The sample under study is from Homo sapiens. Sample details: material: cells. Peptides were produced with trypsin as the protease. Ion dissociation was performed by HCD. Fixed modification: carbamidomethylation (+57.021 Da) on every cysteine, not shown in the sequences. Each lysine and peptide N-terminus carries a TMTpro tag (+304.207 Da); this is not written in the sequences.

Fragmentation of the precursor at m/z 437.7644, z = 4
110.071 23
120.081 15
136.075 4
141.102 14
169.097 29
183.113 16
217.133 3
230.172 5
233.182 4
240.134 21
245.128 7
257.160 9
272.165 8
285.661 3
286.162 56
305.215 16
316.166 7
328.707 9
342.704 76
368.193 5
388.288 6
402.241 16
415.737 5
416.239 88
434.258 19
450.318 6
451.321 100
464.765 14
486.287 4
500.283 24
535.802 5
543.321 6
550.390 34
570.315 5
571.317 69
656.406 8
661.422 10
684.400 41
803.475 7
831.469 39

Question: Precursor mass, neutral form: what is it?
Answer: Neutral mass: 1747.028 Da; formula: (m/z − 1.00728) × 4.

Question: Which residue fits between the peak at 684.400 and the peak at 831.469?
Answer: Taking the difference yields 147.069, in agreement with phenylalanine (F), residue mass 147.068.

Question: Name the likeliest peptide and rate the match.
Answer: EHLFPAAQVK (99%)

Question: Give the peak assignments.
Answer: 110.071 = H immonium, 120.081 = F immonium, 141.102 = internal PA-CO, 169.097 = internal PA, 217.133 = internal FP-CO, 240.134 = internal PAA, 245.128 = internal FP, 286.162 = b2^2+, 305.215 = intact tag, 316.166 = internal FPA, 342.704 = b3^2+, 368.193 = internal PAAQ, 416.239 = b4^2+, 434.258 = b1, 451.321 = y1, 464.765 = b5^2+, 500.283 = b6^2+, 535.802 = b7^2+, 543.321 = a2, 550.390 = y2, 571.317 = b2, 656.406 = a3, 661.422 = y3-NH3, 684.400 = b3, 803.475 = a4, 831.469 = b4

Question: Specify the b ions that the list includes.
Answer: b1, b2, b3, b4, b5, b6 and b7.

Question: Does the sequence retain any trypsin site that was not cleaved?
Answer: No missed cleavages.

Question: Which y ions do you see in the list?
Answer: y1 and y2.

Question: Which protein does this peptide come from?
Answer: Short-chain specific acyl-CoA dehydrogenase, mitochondrial (ACADS, P16219), residues 63 to 72.